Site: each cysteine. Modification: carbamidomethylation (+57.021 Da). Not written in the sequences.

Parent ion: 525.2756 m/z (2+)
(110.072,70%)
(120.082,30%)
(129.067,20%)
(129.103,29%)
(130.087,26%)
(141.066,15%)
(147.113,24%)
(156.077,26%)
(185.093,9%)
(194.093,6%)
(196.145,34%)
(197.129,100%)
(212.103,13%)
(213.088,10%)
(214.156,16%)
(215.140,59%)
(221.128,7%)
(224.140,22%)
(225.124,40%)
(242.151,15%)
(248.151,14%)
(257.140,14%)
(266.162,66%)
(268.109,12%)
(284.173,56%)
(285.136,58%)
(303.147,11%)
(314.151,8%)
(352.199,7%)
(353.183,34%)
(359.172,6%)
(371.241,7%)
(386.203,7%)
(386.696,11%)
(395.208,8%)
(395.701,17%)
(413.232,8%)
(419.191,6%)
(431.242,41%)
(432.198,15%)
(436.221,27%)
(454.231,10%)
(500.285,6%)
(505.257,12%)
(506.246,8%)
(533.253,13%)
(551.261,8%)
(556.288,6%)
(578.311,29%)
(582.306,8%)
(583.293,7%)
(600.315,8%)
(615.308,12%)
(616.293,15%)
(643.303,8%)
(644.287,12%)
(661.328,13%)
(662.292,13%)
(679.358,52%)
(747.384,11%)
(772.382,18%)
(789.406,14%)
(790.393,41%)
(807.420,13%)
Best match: QLQTFFHK via the M+1 peak (good)
PTMs: none | Molecular formula: C50H73N13O12 | Calculated monoisotopic mass: 1047.5502 Da | Cleavages seen: 6 of 7
Labelled peaks: {"imm(H)": 110.072, "imm(F)": 120.082, "y1-H2O": 129.103, "y1-NH3": 130.087, "y1": 147.113, "a2": 214.156, "b2-H2O": 224.140, "b2-NH3": 225.124, "b2": 242.151, "internal FH-CO": 257.140, "y2-H2O": 266.162, "y2": 284.173, "internal FH": 285.136, "b3-H2O": 352.199, "b3-NH3": 353.183, "y6-H2O(2+)": 395.208, "y6-NH3(2+)": 395.701, "y3-H2O": 413.232, "y3": 431.242, "b4-NH3": 454.231, "internal TFFH": 533.253, "y4": 578.311, "b5-H2O": 600.315, "y5": 679.358, "b6-H2O": 747.384, "y6-H2O": 789.406, "y6-NH3": 790.393, "y6": 807.420}

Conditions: The sample comes from Homo sapiens. Protein digestion was performed with trypsin. Fragmentation mode: HCD.